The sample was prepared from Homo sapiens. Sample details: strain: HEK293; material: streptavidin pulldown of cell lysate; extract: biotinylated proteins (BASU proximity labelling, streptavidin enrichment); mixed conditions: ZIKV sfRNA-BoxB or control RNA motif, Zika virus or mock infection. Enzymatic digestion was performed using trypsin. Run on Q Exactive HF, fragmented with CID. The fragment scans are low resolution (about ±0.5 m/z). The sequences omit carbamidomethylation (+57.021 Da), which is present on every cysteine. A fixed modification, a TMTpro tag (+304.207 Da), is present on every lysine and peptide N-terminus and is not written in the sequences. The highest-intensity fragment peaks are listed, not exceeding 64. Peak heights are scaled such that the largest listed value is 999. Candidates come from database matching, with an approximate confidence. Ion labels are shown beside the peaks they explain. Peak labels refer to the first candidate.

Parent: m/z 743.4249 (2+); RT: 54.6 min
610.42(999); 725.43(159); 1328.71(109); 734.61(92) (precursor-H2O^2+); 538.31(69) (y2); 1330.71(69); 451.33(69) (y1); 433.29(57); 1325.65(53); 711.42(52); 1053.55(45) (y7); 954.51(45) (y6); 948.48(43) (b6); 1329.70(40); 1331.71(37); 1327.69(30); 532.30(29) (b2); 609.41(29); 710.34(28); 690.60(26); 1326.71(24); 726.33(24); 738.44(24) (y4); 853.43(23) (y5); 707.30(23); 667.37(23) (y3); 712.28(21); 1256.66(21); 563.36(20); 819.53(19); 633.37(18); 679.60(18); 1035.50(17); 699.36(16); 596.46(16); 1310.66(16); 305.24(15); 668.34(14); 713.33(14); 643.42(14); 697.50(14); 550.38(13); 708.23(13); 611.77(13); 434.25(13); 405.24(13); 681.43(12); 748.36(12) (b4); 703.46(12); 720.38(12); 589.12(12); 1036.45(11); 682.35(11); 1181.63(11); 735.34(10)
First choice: QVTDAESK
How sure: 99%
Other contenders: none
Modifications: only the fixed ones | Chemical formula: C51[13C]14H110N12[15N]4O22 | Calculated monoisotopic mass: 1484.8332 Da | Precursor mass error: +1.4 ppm | Intensity explained: 18% | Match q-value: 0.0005 | Taxon: Homo sapiens | Order not shown by the fragments: none